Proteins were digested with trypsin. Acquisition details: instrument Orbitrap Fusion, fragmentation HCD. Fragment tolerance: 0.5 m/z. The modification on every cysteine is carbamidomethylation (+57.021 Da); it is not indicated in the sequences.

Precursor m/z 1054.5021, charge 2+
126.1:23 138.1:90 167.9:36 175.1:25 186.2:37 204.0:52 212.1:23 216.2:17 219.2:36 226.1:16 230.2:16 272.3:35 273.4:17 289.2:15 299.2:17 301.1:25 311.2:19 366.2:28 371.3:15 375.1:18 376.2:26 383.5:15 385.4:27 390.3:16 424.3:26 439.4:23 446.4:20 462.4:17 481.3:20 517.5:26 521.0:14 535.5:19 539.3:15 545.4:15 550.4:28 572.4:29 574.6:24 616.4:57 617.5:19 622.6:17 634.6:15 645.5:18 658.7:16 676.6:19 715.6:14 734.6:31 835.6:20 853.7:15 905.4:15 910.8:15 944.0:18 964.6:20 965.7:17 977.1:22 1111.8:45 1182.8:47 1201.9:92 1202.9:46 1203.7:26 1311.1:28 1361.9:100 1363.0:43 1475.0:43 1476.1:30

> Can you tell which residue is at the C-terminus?
Arginine, written R.

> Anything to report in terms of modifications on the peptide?
No.

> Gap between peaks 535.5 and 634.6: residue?
The gap comes to 99.1. The residue that fits is valine (V), residue mass 99.1.

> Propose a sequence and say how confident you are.
ATGASFVICPTCQGSGEIPR [near certain]

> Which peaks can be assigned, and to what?
175.1 (y1 +R); 272.3 (y2 +P); 385.4 (y3 +I); 658.7 (y6 +SGE); 715.6 (y7 +G); 1201.9 (y11); 1361.9 (y12 +C); 1475.0 (y13 +I); 230.2 (b3 +ATG); 535.5 (b6 +ASF); 634.6 (b7 +V); 517.5 (b6-H2O); 616.4 (b7-H2O); 617.5 (b7-H2O+i); 1202.9 (y11+i); 1363.0 (y12+i); 1476.1 (y13+i)

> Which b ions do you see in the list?
b3, b6 and b7.

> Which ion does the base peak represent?
The ion y12 gives the peak at m/z 1361.9; it corresponds to the last 12 residues (CPTCQGSGEIPR), charge 1+.